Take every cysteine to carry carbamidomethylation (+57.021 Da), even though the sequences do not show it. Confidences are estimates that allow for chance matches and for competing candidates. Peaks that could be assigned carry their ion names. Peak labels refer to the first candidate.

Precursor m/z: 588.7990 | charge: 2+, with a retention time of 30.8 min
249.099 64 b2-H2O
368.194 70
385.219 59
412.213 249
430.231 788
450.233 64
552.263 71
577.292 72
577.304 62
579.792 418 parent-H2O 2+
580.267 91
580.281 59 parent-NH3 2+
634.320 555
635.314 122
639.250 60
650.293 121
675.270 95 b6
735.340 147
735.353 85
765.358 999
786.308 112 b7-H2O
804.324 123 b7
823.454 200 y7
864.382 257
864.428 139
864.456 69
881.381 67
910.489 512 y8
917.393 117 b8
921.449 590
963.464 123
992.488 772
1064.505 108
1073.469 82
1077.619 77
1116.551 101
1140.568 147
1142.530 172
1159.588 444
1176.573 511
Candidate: EHSSFSEILK
Reliability: very high, 99%
Mods: none
Formula: C52H81N13O18
Intensity explained: 19%
Cleavages seen: 5 of 9
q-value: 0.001

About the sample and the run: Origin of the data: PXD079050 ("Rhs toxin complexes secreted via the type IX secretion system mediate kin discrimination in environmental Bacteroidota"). Sample origin: Chryseobacterium nematophagum. The sample: material: culture supernatant (secreted proteins); time: overnight culture; extract: TCA precipitation. The digest was prepared with trypsin. Measured on timsTOF HT.